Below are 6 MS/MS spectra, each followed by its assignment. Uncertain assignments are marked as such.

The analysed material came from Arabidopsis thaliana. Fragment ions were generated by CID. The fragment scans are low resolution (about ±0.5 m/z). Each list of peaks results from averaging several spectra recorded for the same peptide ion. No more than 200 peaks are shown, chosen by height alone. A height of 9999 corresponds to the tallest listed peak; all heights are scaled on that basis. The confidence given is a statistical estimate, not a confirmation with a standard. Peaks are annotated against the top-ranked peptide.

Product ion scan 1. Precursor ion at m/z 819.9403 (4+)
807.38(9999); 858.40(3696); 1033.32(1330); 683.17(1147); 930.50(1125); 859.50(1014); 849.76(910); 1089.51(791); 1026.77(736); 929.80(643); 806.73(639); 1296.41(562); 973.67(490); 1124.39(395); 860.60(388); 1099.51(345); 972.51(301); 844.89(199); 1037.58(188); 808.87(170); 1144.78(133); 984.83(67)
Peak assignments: 858.40 is y8, 1099.51 is y10, 1033.32 is b14²⁺, 1089.51 is b15²⁺, 1296.41 is b19²⁺, 930.50 is y18-H2O²⁺, 859.50 is y8 M+1
Candidate: [iTRAQ8plex]-DFK[iTRAQ8plex]PMTASTTFASAIQIGDPVSIDR (0.60)

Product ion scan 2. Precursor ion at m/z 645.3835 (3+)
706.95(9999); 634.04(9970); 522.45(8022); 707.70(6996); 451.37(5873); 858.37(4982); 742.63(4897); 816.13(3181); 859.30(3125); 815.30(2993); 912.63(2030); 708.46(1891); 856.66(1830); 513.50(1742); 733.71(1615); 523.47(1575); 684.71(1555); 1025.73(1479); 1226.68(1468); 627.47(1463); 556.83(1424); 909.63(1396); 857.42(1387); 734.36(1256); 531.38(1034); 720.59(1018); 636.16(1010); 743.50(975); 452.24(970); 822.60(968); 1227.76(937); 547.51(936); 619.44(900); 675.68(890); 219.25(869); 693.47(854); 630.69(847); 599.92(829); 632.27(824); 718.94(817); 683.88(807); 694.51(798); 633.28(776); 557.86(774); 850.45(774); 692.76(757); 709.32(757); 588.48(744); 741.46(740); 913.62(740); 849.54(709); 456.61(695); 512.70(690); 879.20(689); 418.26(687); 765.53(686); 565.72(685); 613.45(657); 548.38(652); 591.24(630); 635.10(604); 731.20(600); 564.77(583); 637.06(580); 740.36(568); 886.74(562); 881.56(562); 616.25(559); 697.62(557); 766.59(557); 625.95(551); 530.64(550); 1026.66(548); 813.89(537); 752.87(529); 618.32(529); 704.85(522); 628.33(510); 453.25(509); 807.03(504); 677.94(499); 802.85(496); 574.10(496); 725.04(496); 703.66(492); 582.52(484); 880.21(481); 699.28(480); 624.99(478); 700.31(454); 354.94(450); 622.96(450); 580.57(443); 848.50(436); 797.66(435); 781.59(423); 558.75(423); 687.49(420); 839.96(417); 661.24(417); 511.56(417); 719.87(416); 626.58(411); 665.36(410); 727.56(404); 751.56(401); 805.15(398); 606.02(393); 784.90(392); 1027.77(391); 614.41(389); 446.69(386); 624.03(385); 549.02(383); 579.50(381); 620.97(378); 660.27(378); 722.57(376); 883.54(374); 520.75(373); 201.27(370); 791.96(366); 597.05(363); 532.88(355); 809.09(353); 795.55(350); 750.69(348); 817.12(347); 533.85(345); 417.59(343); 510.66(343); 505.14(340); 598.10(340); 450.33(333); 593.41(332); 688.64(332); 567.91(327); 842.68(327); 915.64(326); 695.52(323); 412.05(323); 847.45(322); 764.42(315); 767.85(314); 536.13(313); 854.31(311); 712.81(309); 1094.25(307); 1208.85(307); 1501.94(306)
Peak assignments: 451.37 is y1, 522.45 is y2, 708.46 is y3, 822.60 is y4, 909.63 is y5, 418.26 is b1, 531.38 is b2, 765.53 is b4, 912.63 is b5, 1025.73 is b6, 556.83 is b7²⁺, 1226.68 is b8, 706.95 is b9²⁺, 742.63 is b10²⁺, 693.47 is y9-H2O²⁺, 733.71 is b10-H2O²⁺, 513.50 is b6²⁺ or b2-H2O, 452.24 is y1 M+1, 523.47 is y2 M+1, 709.32 is y3 M+1, 913.62 is b5 M+1, 1026.66 is b6 M+1, 1227.76 is b8 M+1
Candidate: [iTRAQ8plex]-IIYAFISNWAK[iTRAQ8plex] (0.99)

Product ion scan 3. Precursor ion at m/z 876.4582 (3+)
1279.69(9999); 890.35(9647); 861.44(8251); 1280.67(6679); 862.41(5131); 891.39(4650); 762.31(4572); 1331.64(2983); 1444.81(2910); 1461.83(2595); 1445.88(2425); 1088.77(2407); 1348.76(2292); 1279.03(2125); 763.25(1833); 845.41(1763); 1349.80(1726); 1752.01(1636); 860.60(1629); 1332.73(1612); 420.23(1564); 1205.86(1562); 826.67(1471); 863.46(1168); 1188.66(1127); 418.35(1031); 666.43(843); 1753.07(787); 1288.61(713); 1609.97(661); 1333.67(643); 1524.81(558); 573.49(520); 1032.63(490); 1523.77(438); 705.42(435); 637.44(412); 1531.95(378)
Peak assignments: 1348.76 is y9, 420.23 is b1, 890.35 is b5, 1279.69 is b8, 1523.77 is b10, 762.31 is b10²⁺, 826.67 is b11²⁺, 1331.64 is y9-NH3, 860.60 is y12-H2O²⁺ or y5-NH3, 891.39 is b5 M+1, 1280.67 is b8 M+1, 1332.73 is y9-NH3 M+1, 1349.80 is y9 M+1
Candidate: [iTRAQ8plex]-N[Deamidated]NLGWPYEPFQVPDDVK[iTRAQ8plex] (0.60); [iTRAQ8plex]-NN[Deamidated]LGWPYEPFQVPDDVK[iTRAQ8plex] (0.25)

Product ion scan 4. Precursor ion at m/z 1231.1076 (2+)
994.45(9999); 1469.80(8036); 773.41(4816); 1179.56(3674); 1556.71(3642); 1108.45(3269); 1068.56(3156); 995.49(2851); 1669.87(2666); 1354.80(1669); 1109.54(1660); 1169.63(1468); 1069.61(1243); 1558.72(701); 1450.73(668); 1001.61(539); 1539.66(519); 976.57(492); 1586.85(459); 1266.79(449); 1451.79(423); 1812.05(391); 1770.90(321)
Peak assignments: 1108.45 is y10, 1179.56 is y11, 1556.71 is y14, 1669.87 is y15, 1068.56 is b7, 1169.63 is b8, 976.57 is y9-NH3, 1539.66 is y14-NH3, 1450.73 is b11-H2O, 1069.61 is b7 M+1, 1109.54 is y10 M+1
Candidate: [iTRAQ8plex]-EGAMVIYTLADPSMAEATMR (0.90)

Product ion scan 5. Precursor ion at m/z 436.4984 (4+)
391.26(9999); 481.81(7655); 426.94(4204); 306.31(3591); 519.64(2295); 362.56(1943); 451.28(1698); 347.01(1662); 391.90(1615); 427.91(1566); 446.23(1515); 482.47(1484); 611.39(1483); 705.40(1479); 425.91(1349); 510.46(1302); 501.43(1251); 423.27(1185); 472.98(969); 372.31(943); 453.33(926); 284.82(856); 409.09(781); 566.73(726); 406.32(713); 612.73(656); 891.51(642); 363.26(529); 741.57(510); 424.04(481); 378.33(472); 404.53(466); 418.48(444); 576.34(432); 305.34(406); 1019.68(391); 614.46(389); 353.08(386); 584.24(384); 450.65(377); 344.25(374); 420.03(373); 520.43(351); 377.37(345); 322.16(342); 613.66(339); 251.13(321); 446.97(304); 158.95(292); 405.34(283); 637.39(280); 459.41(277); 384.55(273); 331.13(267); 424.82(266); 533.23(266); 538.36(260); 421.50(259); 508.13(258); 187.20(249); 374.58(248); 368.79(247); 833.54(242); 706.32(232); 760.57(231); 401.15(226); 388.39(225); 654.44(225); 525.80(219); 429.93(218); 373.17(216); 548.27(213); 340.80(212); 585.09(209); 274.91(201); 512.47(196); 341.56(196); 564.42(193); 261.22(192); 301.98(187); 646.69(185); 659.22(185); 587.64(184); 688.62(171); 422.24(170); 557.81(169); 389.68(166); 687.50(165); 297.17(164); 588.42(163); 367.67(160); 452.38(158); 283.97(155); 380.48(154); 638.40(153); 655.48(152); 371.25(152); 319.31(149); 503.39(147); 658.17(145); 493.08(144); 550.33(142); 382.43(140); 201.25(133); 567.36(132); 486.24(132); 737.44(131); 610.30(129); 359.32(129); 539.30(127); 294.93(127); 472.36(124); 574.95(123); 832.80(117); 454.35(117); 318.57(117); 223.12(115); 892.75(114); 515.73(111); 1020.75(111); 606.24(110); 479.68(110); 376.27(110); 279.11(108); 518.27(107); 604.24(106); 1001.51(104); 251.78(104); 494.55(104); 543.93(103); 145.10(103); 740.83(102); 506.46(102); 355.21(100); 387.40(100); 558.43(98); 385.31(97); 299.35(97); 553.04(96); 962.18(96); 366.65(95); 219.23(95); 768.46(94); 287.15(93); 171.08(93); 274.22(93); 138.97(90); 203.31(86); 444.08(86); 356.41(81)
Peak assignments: 451.28 is y1, 611.39 is y2, 306.31 is y2²⁺, 391.26 is y4²⁺, 426.94 is y5²⁺, 519.64 is y6²⁺, 406.32 is b1, 576.34 is b3, 705.40 is b4, 891.51 is b5, 446.23 is b5²⁺, 481.81 is b6²⁺, 1019.68 is b7, 510.46 is b7²⁺, 472.98 is b6-H2O²⁺, 378.33 is a1, 501.43 is b7-H2O²⁺ or b2-H2O, 452.38 is y1 M+1, 706.32 is b4 M+1, 1020.75 is b7 M+1
Candidate: [iTRAQ8plex]-TLGEWAGLC[Carbamidomethyl]K[iTRAQ8plex] (0.99)

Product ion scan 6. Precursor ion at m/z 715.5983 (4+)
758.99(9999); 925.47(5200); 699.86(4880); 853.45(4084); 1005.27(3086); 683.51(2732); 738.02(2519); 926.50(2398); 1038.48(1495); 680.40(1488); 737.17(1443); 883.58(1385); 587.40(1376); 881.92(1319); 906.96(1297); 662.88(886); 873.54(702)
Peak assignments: 925.47 is y7, 1038.48 is y8, 881.92 is y15²⁺, 758.99 is y20³⁺, 680.40 is y11-H2O²⁺, 683.51 is b4 or b17³⁺, 738.02 is y12²⁺ or b18³⁺, 853.45 is b6 or y14²⁺, 926.50 is y7 M+1
Candidate: [iTRAQ8plex]-SGHPGLPM[Oxidation]GC[Carbamidomethyl]APMAHILYDEVMR (0.75); [iTRAQ8plex]-SGHPGLPMGC[Carbamidomethyl]APM[Oxidation]AHILYDEVMR (0.10)